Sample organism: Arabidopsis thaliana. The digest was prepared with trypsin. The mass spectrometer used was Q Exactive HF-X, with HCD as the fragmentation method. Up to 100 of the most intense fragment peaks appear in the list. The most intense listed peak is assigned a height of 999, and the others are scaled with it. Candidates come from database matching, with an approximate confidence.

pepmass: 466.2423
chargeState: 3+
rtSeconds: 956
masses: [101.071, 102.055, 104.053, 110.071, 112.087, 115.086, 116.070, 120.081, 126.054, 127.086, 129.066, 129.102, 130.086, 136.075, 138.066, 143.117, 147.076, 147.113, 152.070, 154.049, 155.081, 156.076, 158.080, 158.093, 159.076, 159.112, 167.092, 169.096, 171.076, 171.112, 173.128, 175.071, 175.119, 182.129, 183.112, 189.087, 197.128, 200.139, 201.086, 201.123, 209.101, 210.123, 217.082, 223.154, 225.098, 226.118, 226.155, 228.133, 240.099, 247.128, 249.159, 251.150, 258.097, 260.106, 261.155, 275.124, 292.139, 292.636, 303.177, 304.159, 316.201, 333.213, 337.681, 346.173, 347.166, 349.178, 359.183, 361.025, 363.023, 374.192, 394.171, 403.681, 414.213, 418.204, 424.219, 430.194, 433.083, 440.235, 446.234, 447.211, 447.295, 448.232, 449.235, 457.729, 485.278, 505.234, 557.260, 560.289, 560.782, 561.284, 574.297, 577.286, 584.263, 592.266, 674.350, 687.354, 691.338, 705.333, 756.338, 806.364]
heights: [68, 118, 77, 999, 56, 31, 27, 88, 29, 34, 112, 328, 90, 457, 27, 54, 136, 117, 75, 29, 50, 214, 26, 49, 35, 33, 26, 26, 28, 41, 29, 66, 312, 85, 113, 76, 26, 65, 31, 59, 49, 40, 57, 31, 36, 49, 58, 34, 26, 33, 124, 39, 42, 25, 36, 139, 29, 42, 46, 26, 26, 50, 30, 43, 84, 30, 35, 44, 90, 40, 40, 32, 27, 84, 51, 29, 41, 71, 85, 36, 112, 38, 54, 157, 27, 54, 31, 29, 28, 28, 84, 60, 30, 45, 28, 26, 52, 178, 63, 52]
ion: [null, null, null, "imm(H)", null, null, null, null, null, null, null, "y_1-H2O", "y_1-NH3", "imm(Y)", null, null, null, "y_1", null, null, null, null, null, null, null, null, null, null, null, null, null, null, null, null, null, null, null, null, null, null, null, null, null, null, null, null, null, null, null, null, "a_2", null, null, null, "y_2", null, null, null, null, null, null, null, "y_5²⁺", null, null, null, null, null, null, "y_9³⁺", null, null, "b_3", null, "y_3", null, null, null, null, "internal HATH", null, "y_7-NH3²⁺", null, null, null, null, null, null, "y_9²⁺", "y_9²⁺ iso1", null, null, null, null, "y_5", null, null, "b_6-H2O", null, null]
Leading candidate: YLHATHHIYNK
Assignment confidence: 98%
Modified residues: none
Calculated mass: 1395.7048 Da
Intensity explained: 35%
Neutral mass: 1395.705 Da
Order not shown by the fragments: Y1-L2, A4-H6, H7-I8